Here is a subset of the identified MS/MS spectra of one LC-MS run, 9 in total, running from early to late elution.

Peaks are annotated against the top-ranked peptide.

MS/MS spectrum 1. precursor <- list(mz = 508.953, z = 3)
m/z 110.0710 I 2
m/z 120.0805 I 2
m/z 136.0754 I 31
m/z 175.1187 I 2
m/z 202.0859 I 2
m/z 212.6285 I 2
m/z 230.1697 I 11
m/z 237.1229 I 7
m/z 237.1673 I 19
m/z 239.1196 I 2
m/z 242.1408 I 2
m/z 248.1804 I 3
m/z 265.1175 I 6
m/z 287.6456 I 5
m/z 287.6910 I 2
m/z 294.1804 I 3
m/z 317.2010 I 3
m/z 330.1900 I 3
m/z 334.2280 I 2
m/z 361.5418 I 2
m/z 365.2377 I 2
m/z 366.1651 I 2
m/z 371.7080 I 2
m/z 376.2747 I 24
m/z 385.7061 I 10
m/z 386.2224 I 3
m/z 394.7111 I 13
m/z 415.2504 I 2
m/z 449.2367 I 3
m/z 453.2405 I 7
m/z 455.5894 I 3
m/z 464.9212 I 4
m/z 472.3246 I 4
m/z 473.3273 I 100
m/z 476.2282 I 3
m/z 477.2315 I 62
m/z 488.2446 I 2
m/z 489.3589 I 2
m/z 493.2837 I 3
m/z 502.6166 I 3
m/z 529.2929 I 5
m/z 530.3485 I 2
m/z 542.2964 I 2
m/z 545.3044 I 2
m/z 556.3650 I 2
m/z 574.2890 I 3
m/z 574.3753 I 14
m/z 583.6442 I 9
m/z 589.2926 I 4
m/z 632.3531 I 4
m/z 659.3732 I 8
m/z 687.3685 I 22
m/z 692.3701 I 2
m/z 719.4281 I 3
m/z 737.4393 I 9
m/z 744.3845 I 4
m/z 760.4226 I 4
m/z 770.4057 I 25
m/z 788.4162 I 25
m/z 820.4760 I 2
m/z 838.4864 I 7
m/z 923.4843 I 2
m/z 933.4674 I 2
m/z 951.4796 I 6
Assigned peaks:
- 376.2747: y1+ +K[+229.1629]
- 473.3273: y2+ +P
- 237.1673: y2++
- 574.3753: y3+ +T
- 287.6910: y3++
- 737.4393: y4+ +Y
- 838.4864: y5+ +T
- 317.2010: b1+ +[+229.1629]-S
- 477.2315: b2+ +C[+57.0215]
- 574.2890: b3+ +P
- 687.3685: b4+ +L
- 788.4162: b5+ +T
- 951.4796: b6+ +Y
- 556.3650: y3-H2O+
- 719.4281: y4-H2O+
- 820.4760: y5-H2O+
- 770.4057: b5-H2O+
- 933.4674: b6-H2O+
- 449.2367: a2+
- 659.3732: a4+
- 760.4226: a5+
- 923.4843: a6+
- 237.1229: int. TY-CO
- 265.1175: int. TY
- 366.1651: int. TYT
- 136.0754: imm(Y)
- 230.1697: tag ion
Best hit: [+229.1629]-SC[+57.0215]PLTYTPK[+229.1629] [99%]
Chemical formula: C63[13C]8H115N13[15N]2O19S
Theoretical neutral mass: 1523.8423 Da
Bond coverage: 8 of 8
From protein: Pre-mRNA-splicing factor RSE1 (CTHT_0024090, G0S5A2)

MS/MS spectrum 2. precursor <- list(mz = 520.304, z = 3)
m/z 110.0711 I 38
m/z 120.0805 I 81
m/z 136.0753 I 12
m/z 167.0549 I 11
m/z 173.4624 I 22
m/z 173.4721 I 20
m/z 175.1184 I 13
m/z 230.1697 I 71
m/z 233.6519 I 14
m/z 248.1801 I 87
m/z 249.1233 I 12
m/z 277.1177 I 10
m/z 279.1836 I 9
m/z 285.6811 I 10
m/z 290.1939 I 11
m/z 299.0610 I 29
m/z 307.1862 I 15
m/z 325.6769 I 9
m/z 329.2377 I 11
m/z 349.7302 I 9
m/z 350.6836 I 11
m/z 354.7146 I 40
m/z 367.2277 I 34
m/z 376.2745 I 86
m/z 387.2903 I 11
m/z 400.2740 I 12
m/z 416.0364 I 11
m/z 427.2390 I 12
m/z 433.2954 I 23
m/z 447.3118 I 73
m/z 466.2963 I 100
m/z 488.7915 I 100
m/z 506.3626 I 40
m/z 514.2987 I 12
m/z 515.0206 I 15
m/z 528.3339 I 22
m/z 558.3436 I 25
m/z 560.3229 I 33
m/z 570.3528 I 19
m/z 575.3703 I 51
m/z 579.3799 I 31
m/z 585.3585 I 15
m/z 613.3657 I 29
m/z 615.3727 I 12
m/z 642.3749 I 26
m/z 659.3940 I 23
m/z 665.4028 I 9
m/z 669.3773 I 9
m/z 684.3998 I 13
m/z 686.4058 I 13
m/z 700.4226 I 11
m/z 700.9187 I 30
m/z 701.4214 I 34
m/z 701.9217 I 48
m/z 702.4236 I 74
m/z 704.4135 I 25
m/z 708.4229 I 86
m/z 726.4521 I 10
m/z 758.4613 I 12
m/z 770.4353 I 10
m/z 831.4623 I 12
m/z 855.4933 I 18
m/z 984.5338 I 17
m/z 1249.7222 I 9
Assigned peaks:
- 376.2745: y1+ +K[+229.1629]
- 447.3118: y2+ +A
- 575.3703: y3+ +Q
- 704.4135: y4+ +E
- 367.2277: b1+ +[+229.1629]-H
- 466.2963: b2+ +V
- 233.6519: b2++
- 579.3799: b3+ +L
- 290.1939: b3++
- 708.4229: b4+ +E
- 354.7146: b4++
- 855.4933: b5+ +F
- 984.5338: b6+ +E
- 558.3436: y3-NH3+
- 686.4058: y4-H2O+
- 514.2987: precursor-H2O+++
- 249.1233: int. EF-CO
- 277.1177: int. EF
- 110.0711: imm(H)
- 120.0805: imm(F)
- 230.1697: tag ion
Best hit: [+229.1629]-HVLEFEQAK[+229.1629] [99%]
Chemical formula: C66[13C]8H117N15[15N]2O19
Theoretical neutral mass: 1557.8921 Da
Bond coverage: 8 of 8
From protein: Uncharacterized protein (CTHT_0041160, G0SA65)

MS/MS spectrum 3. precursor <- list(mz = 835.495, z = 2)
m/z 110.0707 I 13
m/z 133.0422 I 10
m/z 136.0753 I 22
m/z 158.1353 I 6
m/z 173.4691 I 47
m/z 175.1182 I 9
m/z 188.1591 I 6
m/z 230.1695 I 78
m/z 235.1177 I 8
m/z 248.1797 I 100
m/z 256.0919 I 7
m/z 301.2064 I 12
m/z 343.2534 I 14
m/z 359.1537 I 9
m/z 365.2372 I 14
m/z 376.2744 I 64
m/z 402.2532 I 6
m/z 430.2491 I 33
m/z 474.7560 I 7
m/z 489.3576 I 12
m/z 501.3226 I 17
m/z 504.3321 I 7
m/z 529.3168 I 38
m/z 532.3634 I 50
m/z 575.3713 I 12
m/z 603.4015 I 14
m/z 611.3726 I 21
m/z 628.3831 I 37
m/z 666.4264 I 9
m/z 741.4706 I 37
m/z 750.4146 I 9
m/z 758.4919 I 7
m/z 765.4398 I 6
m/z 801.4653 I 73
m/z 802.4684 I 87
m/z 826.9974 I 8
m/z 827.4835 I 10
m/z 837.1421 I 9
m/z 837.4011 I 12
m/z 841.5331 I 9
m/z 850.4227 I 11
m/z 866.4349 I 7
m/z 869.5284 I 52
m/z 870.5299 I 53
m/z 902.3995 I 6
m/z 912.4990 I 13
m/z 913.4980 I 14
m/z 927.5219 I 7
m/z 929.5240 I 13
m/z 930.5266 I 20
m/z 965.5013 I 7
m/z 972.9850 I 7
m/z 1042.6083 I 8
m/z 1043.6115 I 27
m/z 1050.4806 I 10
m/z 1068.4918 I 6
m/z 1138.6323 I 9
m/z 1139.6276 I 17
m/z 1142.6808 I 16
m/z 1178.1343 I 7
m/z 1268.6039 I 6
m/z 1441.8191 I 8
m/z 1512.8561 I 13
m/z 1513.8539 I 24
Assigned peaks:
- 376.2744: y1+ +K[+229.1629]
- 532.3634: y3+ +GV
- 801.4653: y6+ +PGD
- 929.5240: y7+ +Q
- 1042.6083: y8+ +L
- 301.2064: b1+ +[+229.1629]-A
- 430.2491: b2+ +E
- 529.3168: b3+ +V
- 628.3831: b4+ +V
- 741.4706: b5+ +L
- 869.5284: b6+ +Q
- 1138.6323: b9+ +PGD
- 912.4990: y7-NH3+
- 402.2532: a2+
- 501.3226: a3+
- 841.5331: a6+
- 230.1695: tag ion
- 870.5299: b6+ 13C
- 913.4980: y7-NH3+ 13C
Best hit: [+229.1629]-AEVVLQPGDGVK[+229.1629] [99%]
Chemical formula: C69[13C]8H130N16[15N]2O22
Theoretical neutral mass: 1668.9816 Da
Bond coverage: 8 of 11
From protein: Uncharacterized protein (CTHT_0057700, G0SCL9)

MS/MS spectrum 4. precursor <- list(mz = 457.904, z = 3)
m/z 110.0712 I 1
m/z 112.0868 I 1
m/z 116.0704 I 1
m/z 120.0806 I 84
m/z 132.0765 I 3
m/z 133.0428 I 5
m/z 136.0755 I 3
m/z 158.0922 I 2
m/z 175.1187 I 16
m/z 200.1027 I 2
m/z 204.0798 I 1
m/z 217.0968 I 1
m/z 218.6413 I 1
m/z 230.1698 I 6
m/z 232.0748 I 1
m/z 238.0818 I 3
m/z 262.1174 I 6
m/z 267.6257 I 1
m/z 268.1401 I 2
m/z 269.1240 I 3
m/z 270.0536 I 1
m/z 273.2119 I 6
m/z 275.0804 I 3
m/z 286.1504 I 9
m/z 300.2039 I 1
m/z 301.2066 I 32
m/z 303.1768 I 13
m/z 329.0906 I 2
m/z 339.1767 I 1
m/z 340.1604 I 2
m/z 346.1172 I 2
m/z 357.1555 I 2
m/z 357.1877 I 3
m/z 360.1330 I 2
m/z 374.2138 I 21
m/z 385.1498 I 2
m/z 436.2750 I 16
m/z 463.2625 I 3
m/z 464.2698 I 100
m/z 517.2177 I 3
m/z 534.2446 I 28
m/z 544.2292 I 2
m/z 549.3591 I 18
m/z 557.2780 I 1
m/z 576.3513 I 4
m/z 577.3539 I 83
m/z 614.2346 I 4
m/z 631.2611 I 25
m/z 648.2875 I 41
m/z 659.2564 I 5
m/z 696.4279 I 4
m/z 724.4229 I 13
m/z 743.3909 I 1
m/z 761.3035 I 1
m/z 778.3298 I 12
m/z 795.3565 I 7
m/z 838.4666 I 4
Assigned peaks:
- 175.1187: y1+ +R
- 303.1768: y2+ +Q
- 374.2138: y3+ +A
- 534.2446: y4+ +C[+57.0215]
- 267.6257: y4++
- 648.2875: y5+ +N
- 795.3565: y6+ +F
- 301.2066: b1+ +[+229.1629]-A
- 464.2698: b2+ +Y
- 577.3539: b3+ +L
- 724.4229: b4+ +F
- 838.4666: b5+ +N
- 158.0922: y1-NH3+
- 286.1504: y2-NH3+
- 357.1877: y3-NH3+
- 517.2177: y4-NH3+
- 631.2611: y5-NH3+
- 778.3298: y6-NH3+
- 273.2119: a1+
- 436.2750: a2+
- 549.3591: a3+
- 696.4279: a4+
- 200.1027: int. AQ
- 204.0798: int. C[+57.0215]A-CO
- 232.0748: int. C[+57.0215]A
- 262.1174: int. FN
- 275.0804: int. NC[+57.0215]
- 346.1172: int. NC[+57.0215]A
- 360.1330: int. C[+57.0215]AQ
- 112.0868: imm(R-NH3)
- 120.0806: imm(F)
- 133.0428: imm(C(cam))
- 136.0755: imm(Y)
- 230.1698: tag ion
Best hit: [+229.1629]-AYLFNC[+57.0215]AQR [99%]
Chemical formula: C58[13C]4H95N16[15N]O16S
Theoretical neutral mass: 1370.6968 Da
Bond coverage: 8 of 8
From protein: Glutathione S-transferase-like protein (CTHT_0066360, G0SGH6)

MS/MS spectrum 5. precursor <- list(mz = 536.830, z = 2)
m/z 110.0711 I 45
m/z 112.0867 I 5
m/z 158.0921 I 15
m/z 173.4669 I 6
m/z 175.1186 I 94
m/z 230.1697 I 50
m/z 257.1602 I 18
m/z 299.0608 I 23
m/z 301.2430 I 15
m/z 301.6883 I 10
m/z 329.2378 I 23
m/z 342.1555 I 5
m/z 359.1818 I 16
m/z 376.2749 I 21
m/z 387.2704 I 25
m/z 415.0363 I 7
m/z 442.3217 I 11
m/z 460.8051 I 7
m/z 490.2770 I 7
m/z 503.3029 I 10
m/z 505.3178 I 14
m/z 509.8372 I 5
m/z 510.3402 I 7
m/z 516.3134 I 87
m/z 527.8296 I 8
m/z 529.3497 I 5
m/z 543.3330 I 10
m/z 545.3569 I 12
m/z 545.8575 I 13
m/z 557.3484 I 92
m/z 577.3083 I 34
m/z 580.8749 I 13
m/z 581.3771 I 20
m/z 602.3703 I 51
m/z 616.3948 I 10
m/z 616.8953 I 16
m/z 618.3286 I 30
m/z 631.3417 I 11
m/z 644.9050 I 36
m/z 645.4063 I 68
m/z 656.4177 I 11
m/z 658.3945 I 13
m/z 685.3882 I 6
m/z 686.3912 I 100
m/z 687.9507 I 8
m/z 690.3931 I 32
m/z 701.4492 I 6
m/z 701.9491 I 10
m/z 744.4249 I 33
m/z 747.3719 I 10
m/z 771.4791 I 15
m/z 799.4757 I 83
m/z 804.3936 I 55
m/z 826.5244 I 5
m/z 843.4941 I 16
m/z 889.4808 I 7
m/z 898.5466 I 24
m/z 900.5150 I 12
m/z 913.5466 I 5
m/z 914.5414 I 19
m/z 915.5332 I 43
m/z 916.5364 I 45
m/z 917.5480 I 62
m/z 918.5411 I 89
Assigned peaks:
- 175.1186: y1+ +R
- 387.2704: y3+ +LV
- 516.3134: y4+ +E
- 631.3417: y5+ +D
- 744.4249: y6+ +L
- 329.2378: b1+ +[+229.1629]-V
- 442.3217: b2+ +L
- 557.3484: b3+ +D
- 686.3912: b4+ +E
- 799.4757: b5+ +L
- 898.5466: b6+ +V
- 158.0921: y1-NH3+
- 257.1602: y2-NH3+
- 301.2430: a1+
- 529.3497: a3+
- 658.3945: a4+
- 771.4791: a5+
- 527.8296: precursor-H2O++
- 112.0867: imm(R-NH3)
- 230.1697: tag ion
Best hit: [+229.1629]-VLDELVR [99%]
Chemical formula: C45[13C]4H86N11[15N]O14
Theoretical neutral mass: 1071.6491 Da
Bond coverage: 6 of 6
From protein: Ribose-5-phosphate isomerase (CTHT_0031680, G0S4N8)

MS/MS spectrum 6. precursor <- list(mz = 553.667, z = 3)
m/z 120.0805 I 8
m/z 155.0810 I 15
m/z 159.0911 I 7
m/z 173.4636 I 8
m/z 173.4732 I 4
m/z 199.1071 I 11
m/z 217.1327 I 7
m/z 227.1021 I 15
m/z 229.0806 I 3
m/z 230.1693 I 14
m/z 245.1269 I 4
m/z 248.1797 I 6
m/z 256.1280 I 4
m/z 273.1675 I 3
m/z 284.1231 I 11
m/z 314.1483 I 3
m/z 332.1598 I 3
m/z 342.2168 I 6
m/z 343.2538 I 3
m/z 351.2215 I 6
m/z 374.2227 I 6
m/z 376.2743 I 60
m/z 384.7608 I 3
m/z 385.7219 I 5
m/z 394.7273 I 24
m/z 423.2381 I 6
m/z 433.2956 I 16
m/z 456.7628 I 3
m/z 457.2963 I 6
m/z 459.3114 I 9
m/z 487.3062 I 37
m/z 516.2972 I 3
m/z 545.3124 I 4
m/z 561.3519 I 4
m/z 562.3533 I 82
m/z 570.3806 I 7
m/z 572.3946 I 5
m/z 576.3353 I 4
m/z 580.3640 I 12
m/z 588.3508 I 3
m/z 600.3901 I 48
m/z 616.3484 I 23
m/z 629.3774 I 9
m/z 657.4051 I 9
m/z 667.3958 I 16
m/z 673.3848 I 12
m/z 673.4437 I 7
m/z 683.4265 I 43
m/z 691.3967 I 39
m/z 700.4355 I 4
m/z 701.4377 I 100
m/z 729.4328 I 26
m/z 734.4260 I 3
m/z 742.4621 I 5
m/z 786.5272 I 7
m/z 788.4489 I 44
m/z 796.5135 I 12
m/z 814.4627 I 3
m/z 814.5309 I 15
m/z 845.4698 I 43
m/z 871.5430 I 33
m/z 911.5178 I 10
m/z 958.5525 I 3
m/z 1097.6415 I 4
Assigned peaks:
- 376.2743: y1+ +K[+229.1629]
- 562.3533: y2+ +W
- 691.3967: y3+ +E
- 788.4489: y4+ +P
- 394.7273: y4++
- 845.4698: y5+ +G
- 423.2381: y5++
- 958.5525: y6+ +I
- 374.2227: b2+ +[+229.1629]-SG
- 487.3062: b3+ +I
- 600.3901: b4+ +L
- 701.4377: b5+ +T
- 871.5430: b7+ +IG
- 1097.6415: b9+ +PE
- 273.1675: y2-NH3++
- 673.3848: y3-H2O+
- 385.7219: y4-H2O++
- 683.4265: b5-H2O+
- 796.5135: b6-H2O+
- 459.3114: a3+
- 572.3946: a4+
- 673.4437: a5+
- 155.0810: int. GP
- 199.1071: int. PE-CO
- 227.1021: int. PE
- 284.1231: int. GPE
- 159.0911: imm(W)
- 230.1693: tag ion
Best hit: [+229.1629]-SGILTIGPEWK[+229.1629] [99%]
Chemical formula: C72[13C]8H129N15[15N]2O20
Theoretical neutral mass: 1657.9809 Da
Bond coverage: 9 of 10
From protein: alpha-glucosidase (CTHT_0031850, G0S4V9)

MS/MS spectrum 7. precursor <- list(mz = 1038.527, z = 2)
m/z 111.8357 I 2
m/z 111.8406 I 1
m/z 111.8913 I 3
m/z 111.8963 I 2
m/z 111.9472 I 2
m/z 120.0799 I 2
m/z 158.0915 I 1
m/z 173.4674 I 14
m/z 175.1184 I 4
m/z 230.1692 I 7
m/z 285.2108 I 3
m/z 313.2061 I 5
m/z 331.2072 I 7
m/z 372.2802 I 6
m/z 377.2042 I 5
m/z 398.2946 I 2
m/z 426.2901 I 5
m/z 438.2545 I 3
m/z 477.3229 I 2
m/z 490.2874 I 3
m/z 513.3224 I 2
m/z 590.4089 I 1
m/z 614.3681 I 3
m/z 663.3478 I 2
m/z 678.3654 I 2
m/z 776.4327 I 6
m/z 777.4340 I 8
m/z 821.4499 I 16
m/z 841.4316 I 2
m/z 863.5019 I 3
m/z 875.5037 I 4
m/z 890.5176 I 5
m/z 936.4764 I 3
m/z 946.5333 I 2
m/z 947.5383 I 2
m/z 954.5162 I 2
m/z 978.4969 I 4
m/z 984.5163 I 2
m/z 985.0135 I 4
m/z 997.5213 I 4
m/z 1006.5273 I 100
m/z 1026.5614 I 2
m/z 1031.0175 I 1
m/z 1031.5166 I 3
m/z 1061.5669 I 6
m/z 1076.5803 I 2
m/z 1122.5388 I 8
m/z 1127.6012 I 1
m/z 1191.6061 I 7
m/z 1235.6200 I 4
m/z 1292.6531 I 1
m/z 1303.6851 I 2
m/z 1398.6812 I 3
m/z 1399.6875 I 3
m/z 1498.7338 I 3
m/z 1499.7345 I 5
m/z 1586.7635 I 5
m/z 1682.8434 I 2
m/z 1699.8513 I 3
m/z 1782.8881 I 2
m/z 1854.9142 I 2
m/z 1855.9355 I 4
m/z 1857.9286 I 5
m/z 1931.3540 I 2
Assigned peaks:
- 175.1184: y1+ +R
- 331.2072: y3+ +GV
- 821.4499: y7+
- 936.4764: y8+ +D
- 1122.5388: y10+ +GE
- 1235.6200: y11+ +L
- 1398.6812: y12+ +Y
- 1499.7345: y13+ +T
- 1586.7635: y14+ +S
- 1699.8513: y15+ +I
- 377.2042: b1+ +[+229.1629]-M[+15.9949]
- 490.2874: b2+ +I
- 678.3654: b4+ +ST
- 841.4316: b5+ +Y
- 954.5162: b6+ +L
- 158.0915: y1-NH3+
- 426.2901: b2-CH4SO+
- 513.3224: b3-CH4SO+
- 614.3681: b4-CH4SO+
- 777.4340: b5-CH4SO+
- 890.5176: b6-CH4SO+
- 947.5383: b7-CH4SO+
- 1076.5803: b8-CH4SO+
- 1191.6061: b9-CH4SO+
- 1292.6531: b10-CH4SO+
- 1006.5273: precursor-CH4SO++
- 120.0799: imm(F)
- 230.1692: tag ion
- 1399.6875: y12+ 13C
Best hit: [+229.1629]-M[+15.9949]ISTYLGEDTFLEGVR [99%]
Chemical formula: C89[13C]4H147N20[15N]O30S
Theoretical neutral mass: 2075.0448 Da
Bond coverage: 10 of 15
From protein: Aminopeptidase (CTHT_0067310, G0SGR7)
Probably co-isolated: [+229.1629]-STSTGLVADLELAGAPC[+57.0215]NTYGTDITK[+229.1629], 3+, precursor 1038.54. Ions: y2+ 477.3229, y3+ 590.4089, b5+ 663.3478, b6+ 776.4327, y6+ 863.5019, b7+ 875.5037, b8+ 946.5333, y7+ 1026.5614, b9+ 1061.5669, b11+ 1303.6851, y11+ 1498.7338

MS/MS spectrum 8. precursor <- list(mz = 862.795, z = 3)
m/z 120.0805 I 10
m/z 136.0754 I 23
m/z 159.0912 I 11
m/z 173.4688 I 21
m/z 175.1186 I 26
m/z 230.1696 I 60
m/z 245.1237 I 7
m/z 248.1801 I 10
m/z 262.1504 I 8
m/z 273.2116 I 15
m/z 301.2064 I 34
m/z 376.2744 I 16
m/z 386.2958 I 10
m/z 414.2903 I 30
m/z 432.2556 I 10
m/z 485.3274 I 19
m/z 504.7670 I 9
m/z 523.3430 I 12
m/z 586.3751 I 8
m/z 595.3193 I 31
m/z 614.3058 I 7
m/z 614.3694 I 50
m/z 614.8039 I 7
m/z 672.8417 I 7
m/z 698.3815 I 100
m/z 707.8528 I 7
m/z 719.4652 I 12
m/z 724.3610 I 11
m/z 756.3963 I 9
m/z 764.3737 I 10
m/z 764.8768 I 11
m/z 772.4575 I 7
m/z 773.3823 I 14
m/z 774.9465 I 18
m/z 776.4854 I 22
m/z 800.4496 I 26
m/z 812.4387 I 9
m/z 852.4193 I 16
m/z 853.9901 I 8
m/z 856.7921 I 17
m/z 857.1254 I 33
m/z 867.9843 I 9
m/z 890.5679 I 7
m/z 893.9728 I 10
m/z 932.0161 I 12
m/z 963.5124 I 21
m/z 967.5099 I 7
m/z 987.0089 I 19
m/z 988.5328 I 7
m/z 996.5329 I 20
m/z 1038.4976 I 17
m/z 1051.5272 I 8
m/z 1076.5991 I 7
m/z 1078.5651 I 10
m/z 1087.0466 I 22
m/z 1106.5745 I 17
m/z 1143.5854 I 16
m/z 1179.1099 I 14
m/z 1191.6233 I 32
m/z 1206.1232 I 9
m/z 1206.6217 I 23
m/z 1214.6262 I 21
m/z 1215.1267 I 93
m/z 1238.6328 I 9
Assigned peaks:
- 175.1186: y1+ +R
- 262.1504: y2+ +S
- 432.2556: y4+ +GI
- 595.3193: y5+ +Y
- 724.3610: y6+ +E
- 852.4193: y7+ +Q
- 1038.4976: y8+ +W
- 698.3815: y9++ +K[+229.1629]
- 812.4387: y11++ +ID
- 893.9728: y12++ +Y
- 987.0089: y13++ +W
- 1051.5272: y14++ +E
- 1087.0466: y15++ +A
- 1143.5854: y16++ +I
- 301.2064: b1+ +[+229.1629]-A
- 414.2903: b2+ +I
- 485.3274: b3+ +A
- 614.3694: b4+ +E
- 800.4496: b5+ +W
- 963.5124: b6+ +Y
- 1076.5991: b7+ +I
- 1191.6233: b8+ +D
- 774.9465: b9++ +K[+229.1629]
- 867.9843: b10++ +W
- 932.0161: b11++ +Q
- 996.5329: b12++ +E
- 1106.5745: b14++ +YG
- 245.1237: y2-NH3+
- 273.2116: a1+
- 386.2958: a2+
- 586.3751: a4+
- 772.4575: a5+
- 856.7921: precursor-H2O+++
- 857.1254: precursor-NH3+++
- 136.0754: imm(Y)
- 159.0912: imm(W)
- 230.1696: tag ion
Best hit: [+229.1629]-AIAEWYIDK[+229.1629]WQEYGISR [99%]
Chemical formula: C116[13C]8H182N26[15N]2O32
Theoretical neutral mass: 2585.3684 Da
Bond coverage: 16 of 16
From protein: Glutaminase-like protein (CTHT_0062180, G0SE26)

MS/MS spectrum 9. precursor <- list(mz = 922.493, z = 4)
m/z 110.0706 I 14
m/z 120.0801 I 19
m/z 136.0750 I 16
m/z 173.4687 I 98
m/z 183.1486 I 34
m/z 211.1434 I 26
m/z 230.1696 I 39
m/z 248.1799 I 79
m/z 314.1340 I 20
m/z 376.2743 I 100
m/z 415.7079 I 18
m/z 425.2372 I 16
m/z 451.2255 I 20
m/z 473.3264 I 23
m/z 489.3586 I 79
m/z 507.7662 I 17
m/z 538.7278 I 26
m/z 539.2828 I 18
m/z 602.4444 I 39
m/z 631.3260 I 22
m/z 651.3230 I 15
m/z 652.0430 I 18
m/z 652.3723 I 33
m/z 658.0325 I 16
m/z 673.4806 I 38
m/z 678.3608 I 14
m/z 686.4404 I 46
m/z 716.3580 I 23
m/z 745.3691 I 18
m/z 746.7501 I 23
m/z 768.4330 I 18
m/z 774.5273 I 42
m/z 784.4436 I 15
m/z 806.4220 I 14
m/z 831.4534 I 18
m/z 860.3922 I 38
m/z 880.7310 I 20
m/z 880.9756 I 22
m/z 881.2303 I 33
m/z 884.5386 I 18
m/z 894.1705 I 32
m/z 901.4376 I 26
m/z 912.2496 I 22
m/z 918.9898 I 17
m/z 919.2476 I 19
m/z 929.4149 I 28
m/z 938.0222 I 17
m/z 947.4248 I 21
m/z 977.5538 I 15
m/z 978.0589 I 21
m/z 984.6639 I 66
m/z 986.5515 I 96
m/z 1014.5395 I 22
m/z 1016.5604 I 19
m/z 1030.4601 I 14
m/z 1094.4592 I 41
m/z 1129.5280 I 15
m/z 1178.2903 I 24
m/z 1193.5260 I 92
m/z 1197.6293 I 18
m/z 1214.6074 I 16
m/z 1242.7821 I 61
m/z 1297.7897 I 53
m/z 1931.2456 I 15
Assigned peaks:
- 376.2743: y1+ +K[+229.1629]
- 489.3586: y2+ +L
- 602.4444: y3+ +I
- 673.4806: y4+ +A
- 774.5273: y5+ +T
- 984.6639: y7+ +PL
- 1297.7897: y10+ +PDT
- 631.3260: b5+
- 745.3691: b6+ +N
- 860.3922: b7+ +D
- 947.4248: b8+ +S
- 1094.4592: b9+ +M[+15.9949]
- 1193.5260: b10+ +V
- 929.4149: b8-H2O+
- 1030.4601: b9-CH4SO+
- 1129.5280: b10-CH4SO+
- 314.1340: int. PDT
- 425.2372: int. PLVD
- 539.2828: int. PLVDN
- 230.1696: tag ion
Best hit: [+229.1629]-GESGANDSM[+15.9949]VPLVDNLLGVEM[+15.9949]PDTPLTAILK[+229.1629] [90%]
Chemical formula: C154[13C]8H270N36[15N]2O54S2
Theoretical neutral mass: 3685.9200 Da
Bond coverage: 13 of 30
From protein: Indoleamine 2,3-dioxygenase-like protein (CTHT_0051700, G0SDG5)

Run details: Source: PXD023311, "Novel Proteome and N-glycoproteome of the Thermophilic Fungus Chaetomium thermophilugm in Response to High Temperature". The biological source of the sample is Thermochaetoides thermophila. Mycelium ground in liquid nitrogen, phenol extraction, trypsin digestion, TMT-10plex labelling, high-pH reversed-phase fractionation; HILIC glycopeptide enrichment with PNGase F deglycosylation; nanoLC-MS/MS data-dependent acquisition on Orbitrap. Recorded for this sample: strain: CGMCC 3.17990; material: mycelium; medium: CCM medium; time: 3 days growth; temperature: 30, 50 and 55 °C mixed in one TMT set; fraction: 17. Protease: trypsin. Measured on Q Exactive Plus (HCD).